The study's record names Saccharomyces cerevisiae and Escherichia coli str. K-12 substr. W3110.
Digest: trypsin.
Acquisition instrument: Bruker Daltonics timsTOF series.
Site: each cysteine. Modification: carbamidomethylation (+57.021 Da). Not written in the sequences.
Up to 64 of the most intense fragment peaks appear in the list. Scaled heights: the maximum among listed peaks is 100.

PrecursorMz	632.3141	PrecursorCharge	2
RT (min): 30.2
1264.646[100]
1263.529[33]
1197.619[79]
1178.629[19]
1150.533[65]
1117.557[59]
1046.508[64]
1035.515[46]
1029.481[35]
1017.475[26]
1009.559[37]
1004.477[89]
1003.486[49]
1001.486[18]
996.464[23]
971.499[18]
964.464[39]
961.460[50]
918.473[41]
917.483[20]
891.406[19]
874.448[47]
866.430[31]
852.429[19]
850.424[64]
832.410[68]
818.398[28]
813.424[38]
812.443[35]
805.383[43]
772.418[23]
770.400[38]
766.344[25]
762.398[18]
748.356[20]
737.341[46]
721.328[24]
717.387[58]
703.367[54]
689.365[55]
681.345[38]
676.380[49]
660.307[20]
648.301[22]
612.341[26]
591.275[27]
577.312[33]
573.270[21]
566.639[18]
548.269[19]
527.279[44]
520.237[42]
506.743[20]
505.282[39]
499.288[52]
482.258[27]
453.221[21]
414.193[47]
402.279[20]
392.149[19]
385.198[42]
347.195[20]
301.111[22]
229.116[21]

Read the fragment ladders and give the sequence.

The precursor appears at m/z 632.3141 with charge 2+; its neutral mass is 1262.614 Da.

y series, read from the C-terminus, starting from water plus a proton (19.018):
y? 737.341: +718.323 = an unread stretch
y? 850.424: +113.083 = L/I
y? 964.464: +114.040 = N
y? 1035.515: +71.051 = A
y? 1150.533: +115.018 = D
Mass difference, last y ion to MH+: 113.09 = L/I

In the b series, reading runs from the N-terminus and begins at a proton (1.007):
b2 229.116: +228.109 = a mass that would fit D + L/I, or E + V, or M + P
b4 414.193: +185.077 = a mass that would fit A + N, or G + Q
b5 527.279: +113.086 = L/I
b7 770.400: +243.121 = a mass that would fit D + K, or R + S
b8 917.483: +147.083 = F
b9 1046.508: +129.025 = E
b10 1117.557: +71.049 = A
Final b -> MH+ less water: 128.05 = Q

These steps get as far as LDANL<gap 243.121>FEAQ, leaving the gaps open. Mass does not tell L from I, so L stands for either.

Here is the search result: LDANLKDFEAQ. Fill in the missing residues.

KD weighs 243.122, for the gap of 243.121.
Calculated mass 1262.614 Da; observed 1262.614 Da.

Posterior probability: 0.99
Fragment matches: 229.116 [b2], 301.111 [int. DAN], 414.193 [b4], 520.237 [int. KDFE], 527.279 [b5], 737.341 [y6], 770.400 [b7], 832.410 [y7-H2O], 850.424 [y7], 917.483 [b8], 964.464 [y8], 1017.475 [y9-H2O], 1029.481 [b9-NH3], 1035.515 [y9], 1046.508 [b9], 1117.557 [b10], 1150.533 [y10]